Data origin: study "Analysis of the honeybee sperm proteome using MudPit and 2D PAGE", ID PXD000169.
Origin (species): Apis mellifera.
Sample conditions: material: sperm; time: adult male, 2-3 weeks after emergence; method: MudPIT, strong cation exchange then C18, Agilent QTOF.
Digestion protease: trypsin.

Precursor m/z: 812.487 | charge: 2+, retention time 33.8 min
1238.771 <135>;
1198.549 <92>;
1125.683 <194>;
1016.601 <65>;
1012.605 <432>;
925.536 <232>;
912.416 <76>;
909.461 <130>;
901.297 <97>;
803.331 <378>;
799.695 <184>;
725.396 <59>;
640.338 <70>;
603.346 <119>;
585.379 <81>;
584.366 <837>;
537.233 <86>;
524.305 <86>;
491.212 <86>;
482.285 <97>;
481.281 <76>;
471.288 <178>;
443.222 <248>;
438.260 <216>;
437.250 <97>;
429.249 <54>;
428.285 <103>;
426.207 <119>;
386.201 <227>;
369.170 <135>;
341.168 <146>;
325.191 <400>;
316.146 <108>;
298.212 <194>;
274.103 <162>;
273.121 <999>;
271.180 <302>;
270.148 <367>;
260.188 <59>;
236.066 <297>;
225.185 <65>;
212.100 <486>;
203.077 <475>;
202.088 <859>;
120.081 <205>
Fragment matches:
260.188	y2
584.366	y5
925.536	y8
1012.605	y9
1125.683	y10
1238.771	y11
202.088	b2
273.121	b3
386.201	b4
369.170	b4-NH3
481.281	b5-H2O
212.100	internal-PN
298.212	internal-AII
316.146	internal-LSD
325.191	internal-LPN
585.379	y5 isotope
Proposed peptide: SNAIILSDLLPNIIK
ID confidence: firm, 99%
Other candidates: none close
Mods: none
Formula: C74H130N18O22
Calculated mass: 1622.9607 Da
Explained intensity: 54%
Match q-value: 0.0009
Protein's organism: Apis mellifera
Order not shown by the fragments: S1-N2, D8-L10, P11-I13, I14-K15